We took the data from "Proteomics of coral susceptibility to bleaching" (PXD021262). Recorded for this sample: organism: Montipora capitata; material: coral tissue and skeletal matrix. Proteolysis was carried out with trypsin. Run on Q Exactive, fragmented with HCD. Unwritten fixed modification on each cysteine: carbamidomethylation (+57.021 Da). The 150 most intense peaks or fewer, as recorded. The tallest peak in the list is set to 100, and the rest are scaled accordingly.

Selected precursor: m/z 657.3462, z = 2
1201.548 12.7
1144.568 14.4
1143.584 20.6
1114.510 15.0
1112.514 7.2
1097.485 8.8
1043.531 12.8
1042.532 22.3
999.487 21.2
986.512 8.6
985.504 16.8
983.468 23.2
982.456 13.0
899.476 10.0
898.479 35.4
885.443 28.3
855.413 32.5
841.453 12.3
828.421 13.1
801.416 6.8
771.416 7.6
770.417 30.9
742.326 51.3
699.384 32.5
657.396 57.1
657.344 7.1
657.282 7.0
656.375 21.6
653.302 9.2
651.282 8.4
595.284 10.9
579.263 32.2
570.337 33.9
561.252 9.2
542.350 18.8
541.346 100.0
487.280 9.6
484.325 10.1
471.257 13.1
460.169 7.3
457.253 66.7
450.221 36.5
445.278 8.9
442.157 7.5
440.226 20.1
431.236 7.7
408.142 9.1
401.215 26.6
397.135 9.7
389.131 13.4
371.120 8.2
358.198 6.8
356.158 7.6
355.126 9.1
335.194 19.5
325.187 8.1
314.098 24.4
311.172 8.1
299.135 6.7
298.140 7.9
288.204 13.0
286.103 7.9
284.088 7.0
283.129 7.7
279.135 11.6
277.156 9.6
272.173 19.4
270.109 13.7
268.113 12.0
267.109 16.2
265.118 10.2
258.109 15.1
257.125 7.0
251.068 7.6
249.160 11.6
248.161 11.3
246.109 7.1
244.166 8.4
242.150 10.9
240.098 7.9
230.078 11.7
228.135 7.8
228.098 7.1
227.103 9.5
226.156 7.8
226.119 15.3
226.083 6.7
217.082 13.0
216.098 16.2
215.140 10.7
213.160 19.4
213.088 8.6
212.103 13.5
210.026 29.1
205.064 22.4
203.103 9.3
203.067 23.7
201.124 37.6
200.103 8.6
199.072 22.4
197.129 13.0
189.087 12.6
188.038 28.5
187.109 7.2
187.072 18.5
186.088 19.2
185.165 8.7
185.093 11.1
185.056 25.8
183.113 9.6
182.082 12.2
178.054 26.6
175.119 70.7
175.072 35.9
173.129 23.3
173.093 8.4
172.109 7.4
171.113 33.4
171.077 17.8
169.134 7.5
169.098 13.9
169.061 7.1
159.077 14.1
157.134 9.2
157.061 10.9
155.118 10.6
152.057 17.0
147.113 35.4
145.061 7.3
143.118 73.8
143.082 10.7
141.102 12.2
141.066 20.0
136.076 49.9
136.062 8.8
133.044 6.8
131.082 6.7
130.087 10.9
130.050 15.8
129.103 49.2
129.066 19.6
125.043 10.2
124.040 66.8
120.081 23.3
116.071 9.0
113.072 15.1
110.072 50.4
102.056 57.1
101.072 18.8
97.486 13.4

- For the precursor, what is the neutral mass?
  The m/z less the proton mass (1.00728), all multiplied by 2, is 1312.678 Da.

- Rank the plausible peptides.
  {"AVTGSGANDGPVLR": "99%"}

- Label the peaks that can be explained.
  y1 175.12, y2 288.20, y4 484.33, y5 541.35, y7 770.42, y8 841.45, y9 898.48, y10 985.50, y11 1042.53, y12 1143.58, b2 171.11, b4-H2O 311.17, a2 143.12, a3 244.17, precursor++ 657.34, y5 13C 542.35, y7 13C 771.42, y9 13C 899.48, y10 13C 986.51, y11 13C 1043.53

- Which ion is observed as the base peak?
  m/z 541.346 is due to y5, that is, the last 5 residues (GPVLR), charge 1+.